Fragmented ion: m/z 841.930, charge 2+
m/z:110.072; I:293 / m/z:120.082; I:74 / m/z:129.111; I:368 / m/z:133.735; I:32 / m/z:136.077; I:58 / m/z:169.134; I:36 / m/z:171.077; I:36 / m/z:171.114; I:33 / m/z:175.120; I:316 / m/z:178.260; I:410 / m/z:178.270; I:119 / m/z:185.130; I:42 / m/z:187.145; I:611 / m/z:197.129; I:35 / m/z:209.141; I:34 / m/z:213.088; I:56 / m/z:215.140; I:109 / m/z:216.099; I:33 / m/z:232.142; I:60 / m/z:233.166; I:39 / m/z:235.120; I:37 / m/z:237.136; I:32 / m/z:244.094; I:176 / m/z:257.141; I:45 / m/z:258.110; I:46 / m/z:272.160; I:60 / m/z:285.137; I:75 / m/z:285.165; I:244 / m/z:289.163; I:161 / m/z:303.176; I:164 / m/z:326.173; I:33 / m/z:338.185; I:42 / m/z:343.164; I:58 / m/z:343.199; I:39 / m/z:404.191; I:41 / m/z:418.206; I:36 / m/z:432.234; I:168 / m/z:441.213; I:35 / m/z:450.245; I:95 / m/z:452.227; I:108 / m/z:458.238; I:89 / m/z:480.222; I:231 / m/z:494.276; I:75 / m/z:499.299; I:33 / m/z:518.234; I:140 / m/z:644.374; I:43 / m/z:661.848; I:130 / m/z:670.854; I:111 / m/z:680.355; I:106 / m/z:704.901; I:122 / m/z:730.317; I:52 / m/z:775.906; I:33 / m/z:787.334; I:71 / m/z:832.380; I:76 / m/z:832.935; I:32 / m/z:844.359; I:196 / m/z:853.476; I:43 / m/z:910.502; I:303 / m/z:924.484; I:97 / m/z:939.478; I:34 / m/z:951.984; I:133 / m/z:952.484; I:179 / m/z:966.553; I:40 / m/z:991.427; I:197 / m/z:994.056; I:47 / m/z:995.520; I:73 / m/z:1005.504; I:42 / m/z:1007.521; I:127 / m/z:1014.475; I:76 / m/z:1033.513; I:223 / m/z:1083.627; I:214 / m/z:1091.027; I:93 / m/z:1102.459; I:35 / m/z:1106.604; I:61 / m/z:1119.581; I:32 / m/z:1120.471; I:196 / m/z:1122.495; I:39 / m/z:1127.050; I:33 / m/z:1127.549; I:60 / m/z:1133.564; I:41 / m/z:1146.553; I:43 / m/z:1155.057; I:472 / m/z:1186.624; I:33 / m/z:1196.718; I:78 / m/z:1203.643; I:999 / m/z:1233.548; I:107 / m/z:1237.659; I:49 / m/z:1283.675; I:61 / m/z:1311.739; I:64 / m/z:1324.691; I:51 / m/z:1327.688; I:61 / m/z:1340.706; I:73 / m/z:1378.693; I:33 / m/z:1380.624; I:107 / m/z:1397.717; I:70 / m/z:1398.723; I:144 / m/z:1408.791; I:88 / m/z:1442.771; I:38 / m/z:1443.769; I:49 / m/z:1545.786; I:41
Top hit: DQVHPVSFELLGEGR, probability 0.99
PTMs: none; Chemical formula: C74H115N21O24; Monoisotopic mass: 1681.8424 Da; Share of listed intensity explained: 27%; Cleavages seen: 9 of 14; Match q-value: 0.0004; Organism: Rhizobium etli; Observed mass: 1681.845 Da
Identified fragments: 110.072 imm. H | 120.082 imm. F | 175.120 y1 | 216.099 a2 | 232.142 y2 | 244.094 b2 | 343.164 b3 | 418.206 y4 | 452.227 a4 | 480.222 b4 | 644.374 y6 | 661.848 b12++ | 670.854 y12++ | 775.906 y14-NH3++ | 832.935 p-H2O++ | 1007.521 y9 | 1186.624 y11-NH3 | 1203.643 y11 | 1340.706 y12

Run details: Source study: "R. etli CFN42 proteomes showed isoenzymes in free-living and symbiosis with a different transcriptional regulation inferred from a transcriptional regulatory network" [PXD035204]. The sample was obtained from Rhizobium etli CFN 42. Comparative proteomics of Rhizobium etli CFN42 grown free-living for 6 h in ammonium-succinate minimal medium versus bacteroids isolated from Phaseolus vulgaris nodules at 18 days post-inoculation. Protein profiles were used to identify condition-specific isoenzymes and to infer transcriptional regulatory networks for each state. Sample details: strain: CFN42; material: bacteroids from root nodules; setting: symbiosis with Phaseolus vulgaris; time: 18 days post-inoculation. The enzyme used for digestion was trypsin. Spectra were recorded on LTQ using HCD fragmentation.